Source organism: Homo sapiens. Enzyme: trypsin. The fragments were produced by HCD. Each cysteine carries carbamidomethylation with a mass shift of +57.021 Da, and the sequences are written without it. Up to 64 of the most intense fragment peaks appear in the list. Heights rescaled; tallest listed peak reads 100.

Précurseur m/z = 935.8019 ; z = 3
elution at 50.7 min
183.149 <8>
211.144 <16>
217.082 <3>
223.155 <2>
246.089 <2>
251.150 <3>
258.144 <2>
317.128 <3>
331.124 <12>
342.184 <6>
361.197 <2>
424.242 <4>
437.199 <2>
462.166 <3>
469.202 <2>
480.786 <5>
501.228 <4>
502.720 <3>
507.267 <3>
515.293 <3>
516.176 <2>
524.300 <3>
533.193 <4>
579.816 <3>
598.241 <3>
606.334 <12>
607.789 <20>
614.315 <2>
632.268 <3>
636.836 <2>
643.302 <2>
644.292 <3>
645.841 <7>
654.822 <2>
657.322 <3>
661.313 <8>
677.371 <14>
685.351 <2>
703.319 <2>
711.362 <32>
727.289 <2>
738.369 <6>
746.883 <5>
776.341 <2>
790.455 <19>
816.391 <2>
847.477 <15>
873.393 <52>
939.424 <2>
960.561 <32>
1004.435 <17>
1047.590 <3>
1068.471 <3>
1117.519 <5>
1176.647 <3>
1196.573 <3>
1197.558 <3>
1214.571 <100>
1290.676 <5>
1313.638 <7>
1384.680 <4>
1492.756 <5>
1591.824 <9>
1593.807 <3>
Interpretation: HIQQVALGISENMAVPLMPDQQEEK
Confidence: near certain, 99%
Formula: C120H197N33O40S2; Monoisotopic mass: 2804.3837 Da; Precursor error: +0.1 ppm; Share of listed intensity explained: 92%; Protein: Kinesin-like protein KIF6 (KIF6, Q6ZMV9); Position in protein: 614-638; Protein's organism: Homo sapiens; Observed mass: 2804.384 Da; Order not fixed by the main ion series: H1-I2, E11-N12, Q21-K25
Peak identities: 1214.571 y10, 873.393 y7, 711.362 b13^2, 960.561 b9, 607.789 y10^2, 790.455 b7, 1004.435 y8, 211.144 int. PL, 847.477 b8, 677.371 b6, 331.124 int. SEN, 606.334 b5, 1591.824 b15, 661.313 y5, 183.149 int. PL-CO, 1313.638 y11, 645.841 b12^2, 342.184 int. PLM, 738.369 b14-NH3^2, 1492.756 b14, 1290.676 b12, 746.883 b14^2, 480.786 b9^2, 1117.519 y9, 1384.680 y12, 424.242 b8^2, 1047.590 b10, 579.816 b11-H2O^2, 524.300 b10^2, 462.166 int. SENM, 217.082 int. SE, 507.267 b4, 251.150 b2, 644.292 y5-NH3, 657.322 y11^2, 502.720 y8^2, 317.128 int. NMA, 515.293 b10-H2O^2, 223.155 a2, 636.836 b12-H2O^2, 727.289 int. PDQQEE, 469.202 int. PDQQ, 246.089 int. NM, 361.197 b3-H2O, 776.341 y6, 643.302 y5-H2O, 258.144 y2-H2O, 437.199 y7^2